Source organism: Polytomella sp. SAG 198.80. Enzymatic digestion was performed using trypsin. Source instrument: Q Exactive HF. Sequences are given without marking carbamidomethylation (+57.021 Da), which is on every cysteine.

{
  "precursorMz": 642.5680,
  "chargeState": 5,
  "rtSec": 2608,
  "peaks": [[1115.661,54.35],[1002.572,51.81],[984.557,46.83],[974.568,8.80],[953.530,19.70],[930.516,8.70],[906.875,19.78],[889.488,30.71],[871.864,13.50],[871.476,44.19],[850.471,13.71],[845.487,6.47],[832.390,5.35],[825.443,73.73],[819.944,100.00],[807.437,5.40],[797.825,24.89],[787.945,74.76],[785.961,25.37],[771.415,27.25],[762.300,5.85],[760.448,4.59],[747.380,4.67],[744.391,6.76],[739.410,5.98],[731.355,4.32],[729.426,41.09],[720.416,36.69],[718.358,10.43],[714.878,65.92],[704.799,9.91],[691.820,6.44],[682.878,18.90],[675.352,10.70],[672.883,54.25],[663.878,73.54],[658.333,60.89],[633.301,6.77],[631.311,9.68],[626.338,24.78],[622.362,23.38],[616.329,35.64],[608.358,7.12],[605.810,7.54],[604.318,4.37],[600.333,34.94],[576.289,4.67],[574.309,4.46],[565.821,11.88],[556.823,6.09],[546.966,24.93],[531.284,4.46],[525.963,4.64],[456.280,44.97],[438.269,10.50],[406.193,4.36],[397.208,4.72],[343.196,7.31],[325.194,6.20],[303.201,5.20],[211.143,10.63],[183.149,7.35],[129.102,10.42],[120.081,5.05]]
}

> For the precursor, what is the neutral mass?
In daltons, 3207.804, from (m/z − 1.00728) × 5.

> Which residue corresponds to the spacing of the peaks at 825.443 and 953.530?
It works out to 128.087, which fits lysine (K) (residue mass 128.095).

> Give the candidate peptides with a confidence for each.
DVKIPVVGGHAGITILPLISQM[+15.9949]KPQPAEVGK
ID confidence: almost certain

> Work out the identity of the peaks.
- 819.944: y15(2+)
- 787.945: y15-CH4SO(2+)
- 825.443: y8
- 663.878: b14-H2O(2+)
- 714.878: y13(2+)
- 658.333: y12(2+)
- 672.883: b14(2+)
- 1002.572: b10
- 984.557: b10-H2O
- 456.280: b4
- 729.426: b15(2+)
- 720.416: b15-H2O(2+)
- 600.333: y6
- 771.415: y14(2+)
- 785.961: b16(2+)
- 546.966: y15(3+)
- 626.338: y12-CH4SO(2+)
- 622.362: b13(2+)
- 953.530: y9
- 682.878: y13-CH4SO(2+)
- 565.821: b12(2+)
- 211.143: int(IP)
- 438.269: b4-H2O
- 129.102: y1-H2O
- 974.568: a10
- 605.810: y11-H2O(2+)
- 183.149: int(IP-CO)
- 343.196: b3
- 807.437: y8-H2O
- 303.201: y3
- 397.208: int(PAEV)

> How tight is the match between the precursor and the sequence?
Theoretical m/z 642.5683; mass error -0.5 ppm.